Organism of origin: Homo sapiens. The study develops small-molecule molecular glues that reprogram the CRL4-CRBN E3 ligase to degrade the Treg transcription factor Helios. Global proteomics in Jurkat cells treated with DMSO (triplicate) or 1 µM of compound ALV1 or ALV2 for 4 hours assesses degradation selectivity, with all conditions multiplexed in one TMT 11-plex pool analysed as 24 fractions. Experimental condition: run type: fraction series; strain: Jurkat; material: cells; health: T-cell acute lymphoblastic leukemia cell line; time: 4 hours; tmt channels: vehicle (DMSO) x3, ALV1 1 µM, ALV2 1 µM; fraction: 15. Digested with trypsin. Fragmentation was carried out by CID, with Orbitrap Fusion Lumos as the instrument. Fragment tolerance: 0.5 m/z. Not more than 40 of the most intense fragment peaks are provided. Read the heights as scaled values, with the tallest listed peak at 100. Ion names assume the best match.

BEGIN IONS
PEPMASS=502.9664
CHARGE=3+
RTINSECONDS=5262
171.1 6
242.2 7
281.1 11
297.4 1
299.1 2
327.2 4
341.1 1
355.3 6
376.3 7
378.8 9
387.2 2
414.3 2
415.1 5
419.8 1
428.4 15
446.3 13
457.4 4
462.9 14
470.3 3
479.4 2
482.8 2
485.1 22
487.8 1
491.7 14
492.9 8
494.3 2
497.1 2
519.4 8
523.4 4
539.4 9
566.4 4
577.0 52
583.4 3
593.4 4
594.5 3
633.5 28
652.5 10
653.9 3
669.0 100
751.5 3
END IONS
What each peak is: 376.3 y1 | 414.3 y6^2 | 462.9 y7^2 | 519.4 y8^2 | 577.0 y9^2 | 633.5 y10^2 | 669.0 y11^2 | 171.1 b2 | 242.2 b3 | 355.3 b4 | 470.3 b5 | 583.4 b6 | 566.4 b12^2 | 446.3 y2-NH3 or y11^3
Peptide matches:
- AVAIDLPGLGHSK[TMT6plex]: 0.99
Mods: a TMT 6/10/11-plex tag on K13 | Molecular formula: C65[13C]4H116N17[15N]O19 | Calculated mass: 1505.8769 Da | Precursor mass error: +0.3 ppm | Source protein: Putative protein-lysine deacylase ABHD14B (ABHD14B, Q96IU4) | Residues the ladder does not order: A1-V2, G8-S12